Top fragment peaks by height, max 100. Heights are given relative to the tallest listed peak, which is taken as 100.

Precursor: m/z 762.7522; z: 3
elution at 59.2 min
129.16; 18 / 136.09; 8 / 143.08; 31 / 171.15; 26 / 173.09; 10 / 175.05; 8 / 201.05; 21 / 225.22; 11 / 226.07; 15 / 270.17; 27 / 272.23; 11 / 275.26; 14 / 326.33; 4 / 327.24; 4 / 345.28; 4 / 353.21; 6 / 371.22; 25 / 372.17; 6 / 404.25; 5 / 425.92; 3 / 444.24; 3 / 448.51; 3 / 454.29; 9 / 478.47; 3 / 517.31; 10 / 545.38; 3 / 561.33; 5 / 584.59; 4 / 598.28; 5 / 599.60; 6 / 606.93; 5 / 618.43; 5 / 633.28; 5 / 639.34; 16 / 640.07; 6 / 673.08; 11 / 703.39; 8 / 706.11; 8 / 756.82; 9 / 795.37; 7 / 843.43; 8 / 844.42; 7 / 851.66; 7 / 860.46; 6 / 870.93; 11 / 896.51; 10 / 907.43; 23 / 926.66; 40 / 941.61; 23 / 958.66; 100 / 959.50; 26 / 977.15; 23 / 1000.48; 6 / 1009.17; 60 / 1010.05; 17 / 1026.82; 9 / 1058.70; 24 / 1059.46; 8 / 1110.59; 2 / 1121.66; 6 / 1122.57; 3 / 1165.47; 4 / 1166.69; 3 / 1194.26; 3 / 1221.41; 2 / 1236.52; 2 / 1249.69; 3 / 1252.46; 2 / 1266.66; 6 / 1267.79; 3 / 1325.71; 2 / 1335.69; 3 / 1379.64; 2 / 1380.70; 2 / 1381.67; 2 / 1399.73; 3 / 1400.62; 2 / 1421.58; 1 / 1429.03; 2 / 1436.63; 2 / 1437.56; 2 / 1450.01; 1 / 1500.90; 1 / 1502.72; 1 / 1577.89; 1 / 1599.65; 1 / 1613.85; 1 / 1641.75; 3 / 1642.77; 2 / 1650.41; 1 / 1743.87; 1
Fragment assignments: 275.26 y2 +KK | 404.25 y3 +E | 517.31 y4 +I | 703.39 y6 +AD | 425.92 y7²⁺ +M(+15.99) | 907.43 y8 +G | 454.29 y8²⁺ | 1121.66 y10 +TL | 561.33 y10²⁺ | 1236.52 y11 +D | 1335.69 y12 +V | 860.46 y15²⁺ +LRD | 958.66 y17²⁺ +PV | 639.34 y17³⁺ | 1009.17 y18²⁺ +T | 673.08 y18³⁺ | 1058.70 y19²⁺ +V | 171.15 b2 +GL | 270.17 b3 +V | 371.22 b4 +T | 1266.66 b12 | 353.21 b4-H2O | 1249.69 b12-NH3 | 143.08 a2 | 129.16 y1-H2O or y2-H2O²⁺ | 756.82 p-H2O³⁺ | 372.17 b4 iso1 | 1122.57 y10 iso1 | 1267.79 b12 iso1
Call: GLVTPVLRDVDTLGM(+15.99)ADIEKK (high)
Molecular formula: C99H172N26O33S | Precursor mass error: +2.0 ppm | Backbone bonds with an ion: 14 of 20 | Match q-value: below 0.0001

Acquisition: Digestion protease: trypsin. Spectra from Orbitrap Fusion, fragmentation method HCD. Low-resolution MS/MS; allow 0.5 m/z on fragment masses.